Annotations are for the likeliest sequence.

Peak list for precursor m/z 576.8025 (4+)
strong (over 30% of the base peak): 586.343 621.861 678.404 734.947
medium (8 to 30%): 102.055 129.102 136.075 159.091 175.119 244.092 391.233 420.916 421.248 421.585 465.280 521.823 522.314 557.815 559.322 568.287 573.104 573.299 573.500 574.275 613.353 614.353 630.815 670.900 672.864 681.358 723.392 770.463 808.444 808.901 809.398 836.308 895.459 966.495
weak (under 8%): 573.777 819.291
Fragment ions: E immonium at 102.055; y1-H2O at 129.102; Y immonium at 136.075; b3 at 244.092; y9+++ at 391.233; y7++ at 465.280; y8++ at 521.823; y9++ at 586.343; y10-NH3++ at 613.353; y10++ at 621.861; y11++ at 678.404; y12++ at 734.947; y13++ at 770.463; b8 at 836.308
Possible identities: {"GGEYDNEALIAEILELRDRK": "90%"}
PTMs: none | Formula: C99H162N28O35 | Theoretical neutral mass: 2303.1757 Da | Mass error: +2.2 ppm | Matched intensity: 51% | Backbone bonds with an ion: 8 of 19 | Source protein: oligopeptidase A (Amuc_2167, B2UPU6) | Location: 251-270 | Order not shown by the fragments: G1-E3, Y4-E7, L14-K20

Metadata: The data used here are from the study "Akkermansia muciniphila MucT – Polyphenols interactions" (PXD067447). Species sampled: Akkermansia muciniphila ATCC BAA-835. Experimental condition: strain: MucT (ATCC BAA-835); material: cells; medium: basal medium; treatment: vehicle control; time: 12 h. Proteolytic enzyme: trypsin. How were the spectra acquired? On Orbitrap Exploris 480, using HCD.